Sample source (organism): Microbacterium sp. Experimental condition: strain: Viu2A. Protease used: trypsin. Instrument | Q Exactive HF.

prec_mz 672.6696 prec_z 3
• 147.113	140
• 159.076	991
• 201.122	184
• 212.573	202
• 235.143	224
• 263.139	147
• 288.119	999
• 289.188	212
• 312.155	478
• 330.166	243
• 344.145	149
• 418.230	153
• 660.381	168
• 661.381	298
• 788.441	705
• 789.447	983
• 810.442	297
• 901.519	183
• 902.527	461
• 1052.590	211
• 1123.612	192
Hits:
1. TGEYVEDVAELHAAIEAAK (good, 90%)
Modified residues: none
Theoretical neutral mass: 2014.9848 Da
Precursor error: +1.1 ppm
Matched intensity: 48%
Backbone bonds with an ion: 7 of 18
Measured neutral mass: 2014.987 Da
Ion assignments:
y1 147.113
y3 289.188
y4 418.230
y8 810.442
y11 1123.612
b2 159.076
b3 288.119
y2-NH3 201.122
YV-CO internal 235.143
YV internal 263.139
VED internal 344.145